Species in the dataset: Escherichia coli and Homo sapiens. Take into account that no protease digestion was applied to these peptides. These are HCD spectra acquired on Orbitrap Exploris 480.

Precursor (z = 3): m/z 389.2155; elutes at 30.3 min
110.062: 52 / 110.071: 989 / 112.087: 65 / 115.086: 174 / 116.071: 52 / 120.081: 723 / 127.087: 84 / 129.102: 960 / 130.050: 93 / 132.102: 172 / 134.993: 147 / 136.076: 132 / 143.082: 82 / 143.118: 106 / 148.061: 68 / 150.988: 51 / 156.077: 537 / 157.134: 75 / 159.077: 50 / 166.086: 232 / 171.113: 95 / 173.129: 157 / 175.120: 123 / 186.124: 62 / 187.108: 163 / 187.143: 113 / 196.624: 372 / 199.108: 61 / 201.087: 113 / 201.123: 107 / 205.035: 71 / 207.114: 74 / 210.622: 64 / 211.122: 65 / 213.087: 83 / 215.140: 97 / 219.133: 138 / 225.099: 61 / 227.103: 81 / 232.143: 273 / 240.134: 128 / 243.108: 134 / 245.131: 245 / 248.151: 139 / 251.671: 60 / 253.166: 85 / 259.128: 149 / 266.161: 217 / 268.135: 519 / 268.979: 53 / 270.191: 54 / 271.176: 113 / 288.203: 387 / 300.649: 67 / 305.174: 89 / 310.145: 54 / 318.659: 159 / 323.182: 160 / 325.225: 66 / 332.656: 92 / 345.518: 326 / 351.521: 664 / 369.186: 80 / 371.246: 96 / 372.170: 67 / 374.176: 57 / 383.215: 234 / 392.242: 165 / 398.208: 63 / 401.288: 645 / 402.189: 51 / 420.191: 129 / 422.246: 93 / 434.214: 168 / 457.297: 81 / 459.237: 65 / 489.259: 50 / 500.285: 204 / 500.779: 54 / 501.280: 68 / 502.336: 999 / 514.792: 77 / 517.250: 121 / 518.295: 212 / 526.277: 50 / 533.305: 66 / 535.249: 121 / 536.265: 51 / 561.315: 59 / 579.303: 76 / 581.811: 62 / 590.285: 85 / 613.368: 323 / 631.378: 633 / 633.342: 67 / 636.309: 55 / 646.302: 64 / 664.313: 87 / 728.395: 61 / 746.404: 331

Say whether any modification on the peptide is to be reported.
The answer is no.

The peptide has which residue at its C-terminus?
L/I (leucine or isoleucine).

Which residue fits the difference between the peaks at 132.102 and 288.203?
Subtraction gives 156.101, which matches the residue mass of arginine (R) (156.101).

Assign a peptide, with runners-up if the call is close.
HKGPDETLRI [99%]

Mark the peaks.
immonium H at 110.071 | immonium R-NH3 at 112.087 | y1 at 132.102 | b4++ at 210.622 | b2-H2O at 248.151 | y4++ at 251.671 | b5-H2O++ at 259.128 | b2 at 266.161 | b5++ at 268.135 | y2-H2O at 270.191 | y2-NH3 at 271.176 | y2 at 288.203 | b3-H2O at 305.174 | b3 at 323.182 | b6++ at 332.656 | b7-H2O++ at 374.176 | p-H2O+++ at 383.215 | y3 at 401.288 | internal-ETLR at 500.285 | y4 at 502.336 | y9++ at 514.792 | b5-H2O at 517.250 | y5-H2O at 613.368 | y5 at 631.378 | y6-H2O at 728.395 | y6 at 746.404

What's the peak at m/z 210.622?
m/z 210.622 is assigned as b4++, that is, the first 4 residues (HKGP), charge 2+.